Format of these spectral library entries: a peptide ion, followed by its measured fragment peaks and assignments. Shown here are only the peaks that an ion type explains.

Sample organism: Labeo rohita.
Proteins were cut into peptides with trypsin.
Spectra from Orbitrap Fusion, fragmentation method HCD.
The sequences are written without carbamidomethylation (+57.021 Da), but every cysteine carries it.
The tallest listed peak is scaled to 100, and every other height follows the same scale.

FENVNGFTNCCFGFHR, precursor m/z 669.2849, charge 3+
• 110.070: 9 H immonium
• 120.080: 100 F immonium
• 133.042: 9 C(cam) immonium
• 175.118: 15 y1
• 249.122: 48 a2
• 277.116: 26 b2
• 312.176: 14 y2
• 319.138: 10 int. NGF
• 391.157: 21 b3
• 459.243: 8 y3
• 516.264: 13 y4
• 599.737: 8 y9²⁺
• 663.334: 18 y5
• 823.352: 19 y6
• 983.385: 15 y7
• 1097.422: 14 y8
• 1198.480: 16 y9
Est. probability: 99%

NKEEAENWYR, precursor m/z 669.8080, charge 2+
• 102.054: 5 E immonium
• 136.074: 9 Y immonium
• 175.117: 23 y1
• 225.133: 14 b2-H2O
• 226.117: 32 b2-NH3
• 243.143: 22 b2
• 338.181: 9 y2
• 355.159: 16 b3-NH3
• 372.181: 14 b3
• 524.259: 10 y3
• 612.780: 19 y9²⁺
• 661.294: 25 precursor-NH3²⁺
• 838.377: 34 y6
• 967.416: 59 y7
• 1096.458: 100 y8
Est. probability: 99%

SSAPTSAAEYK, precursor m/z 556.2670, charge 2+
• 102.054: 6 E immonium
• 129.101: 17 y1-H2O
• 130.084: 4 y1-NH3
• 136.075: 5 Y immonium
• 141.101: 7 int. AP-CO
• 147.075: 13 a2
• 147.111: 10 y1
• 157.059: 45 b2-H2O
• 159.075: 3 int. SA
• 169.096: 5 int. AP
• 171.111: 15 int. PT-CO
• 175.070: 17 b2
• 199.106: 11 int. PT
• 228.096: 47 b3-H2O
• 310.174: 26 y2
• 357.173: 3 int. SAPT
• 359.154: 4 int. SAAE
• 421.206: 3 y3-H2O
• 424.708: 4 y8-H2O²⁺
• 428.211: 3 int. PTSAA
• 433.714: 93 y8²⁺
• 439.214: 6 y3
• 469.231: 8 y9²⁺
• 510.254: 10 y4
• 581.291: 11 y5
• 668.322: 37 y6
• 751.349: 4 y7-H2O
• 769.370: 46 y7
• 848.413: 8 y8-H2O
• 866.421: 100 y8
• 937.459: 14 y9
Est. probability: 99%

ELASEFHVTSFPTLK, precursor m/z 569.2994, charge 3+
• 102.054: 54 a1
• 110.070: 36 H immonium
• 120.079: 86 F immonium
• 129.101: 47 y1-H2O
• 130.085: 24 y1-NH3
• 147.111: 59 y1
• 215.137: 100 a2
• 225.122: 32 b2-H2O
• 243.131: 30 b2
• 260.195: 22 y2
• 384.198: 22 int. FHV
• 458.294: 46 y4
• 515.284: 33 y9²⁺
• 588.821: 26 y10²⁺
• 589.319: 27 y10²⁺ isotope
• 696.855: 55 y12²⁺
• 732.374: 60 y13²⁺
• 793.436: 76 y7
• 892.504: 47 y8
Est. probability: 99%

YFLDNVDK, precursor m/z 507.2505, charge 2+
• 120.080: 66 F immonium
• 129.101: 17 y1-H2O
• 130.085: 7 y1-NH3
• 136.074: 100 Y immonium
• 147.112: 12 y1
• 262.138: 12 y2
• 283.142: 50 a2
• 311.137: 9 b2
• 361.203: 4 y3
• 475.247: 9 y4
• 590.275: 13 y5
• 703.357: 50 y6
• 850.423: 17 y7
Est. probability: 99%